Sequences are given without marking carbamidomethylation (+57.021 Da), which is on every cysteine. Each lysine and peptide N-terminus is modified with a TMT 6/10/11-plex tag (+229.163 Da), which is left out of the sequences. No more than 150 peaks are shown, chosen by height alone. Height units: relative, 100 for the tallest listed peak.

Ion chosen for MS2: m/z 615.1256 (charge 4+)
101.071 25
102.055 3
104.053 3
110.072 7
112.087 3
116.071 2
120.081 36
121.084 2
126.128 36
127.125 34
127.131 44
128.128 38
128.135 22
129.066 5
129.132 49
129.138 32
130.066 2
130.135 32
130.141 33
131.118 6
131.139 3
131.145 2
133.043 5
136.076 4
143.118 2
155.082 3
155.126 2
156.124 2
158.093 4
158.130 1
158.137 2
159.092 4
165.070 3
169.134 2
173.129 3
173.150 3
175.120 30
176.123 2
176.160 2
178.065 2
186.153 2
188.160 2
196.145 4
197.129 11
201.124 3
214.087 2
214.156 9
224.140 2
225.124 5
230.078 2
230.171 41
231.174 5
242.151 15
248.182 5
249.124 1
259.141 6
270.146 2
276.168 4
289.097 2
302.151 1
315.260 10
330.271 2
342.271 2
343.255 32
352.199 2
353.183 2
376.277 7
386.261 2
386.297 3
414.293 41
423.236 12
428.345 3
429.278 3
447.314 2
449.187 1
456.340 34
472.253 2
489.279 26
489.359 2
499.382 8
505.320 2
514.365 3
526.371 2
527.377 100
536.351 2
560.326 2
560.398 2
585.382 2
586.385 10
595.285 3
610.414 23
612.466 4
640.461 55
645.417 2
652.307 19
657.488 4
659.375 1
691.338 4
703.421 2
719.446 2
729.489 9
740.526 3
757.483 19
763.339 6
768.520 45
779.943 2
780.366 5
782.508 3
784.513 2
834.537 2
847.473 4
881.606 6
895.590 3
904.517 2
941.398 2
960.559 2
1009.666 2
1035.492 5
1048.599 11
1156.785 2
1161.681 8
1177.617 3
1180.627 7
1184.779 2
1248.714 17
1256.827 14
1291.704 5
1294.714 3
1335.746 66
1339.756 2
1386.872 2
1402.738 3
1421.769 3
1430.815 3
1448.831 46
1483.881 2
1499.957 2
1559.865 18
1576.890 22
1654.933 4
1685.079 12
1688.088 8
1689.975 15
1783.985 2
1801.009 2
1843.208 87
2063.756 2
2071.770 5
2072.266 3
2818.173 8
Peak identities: 175.120 (y1) | 276.168 (y2) | 489.279 (y4) | 691.338 (y6) | 1048.599 (y7) | 1161.681 (y8) | 1248.714 (y9) | 1335.746 (y10) | 1448.831 (y11) | 1576.890 (y12) | 1689.975 (y13) | 343.255 (b1) | 414.293 (b2) | 527.377 (b3) | 640.461 (b4) | 768.520 (b5) | 881.606 (b6) | 1009.666 (b7) | 158.093 (y1-NH3) | 259.141 (y2-NH3) | 472.253 (y4-NH3) | 659.375 (y10-H2O^2) | 1430.815 (y11-H2O) | 1559.865 (y12-NH3) | 779.943 (y12-H2O^2) | 1801.009 (y14-NH3) | 315.260 (a1) | 386.297 (a2) | 499.382 (a3) | 612.466 (a4) | 740.526 (a5) | 173.129 (int. IS-CO) | 201.124 (int. IS) | 214.156 (int. IQ-CO) | 230.078 (int. DN) | 242.151 (int. IQ) | 560.326 (int. KSD) | 645.417 (int. SSIK) | 101.071 (imm. Q) | 112.087 (imm. R-NH3) | 230.171 (cleaved tag) | 126.128 (tag reporter) | 127.125 (tag reporter) | 127.131 (tag reporter) | 128.128 (tag reporter) | 128.135 (tag reporter) | 129.132 (tag reporter) | 129.138 (tag reporter) | 130.135 (tag reporter) | 130.141 (tag reporter) | 131.139 (tag reporter) | 131.145 (tag reporter) | 176.123 (y1 13C) | 231.174 (cleaved tag 13C)
Plausible peptides:
1. LALIQLQISSIKSDNVTR (confidence 0.99)
PTMs: only the fixed ones | Chemical formula: C103[13C]8H195N27[15N]2O32 | Calculated monoisotopic mass: 2456.4732 Da | Matched intensity: 66% | Protein match: Omega-amidase NIT2 (NIT2, Q9NQR4) | Residues: 6-23 | Taxon: Homo sapiens | Stretches of unproven order: S13-D14, N15-V16

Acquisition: The sample was taken from Homo sapiens. Sample conditions: strain: iPSC line with NKX2-1 GFP and SFTPC tdTomato reporters; material: iPSC-derived alveolar epithelial type 2 cells; genotype: doxycycline-inducible KRAS G12D in AAVS1; extract: whole proteome; tmt mix: doxycycline vs vehicle. Digestion was done with trypsin. Source instrument: Q Exactive HF-X. Peaks come from MaxQuant's processed lists, in which most multiply charged fragments are given as 1+.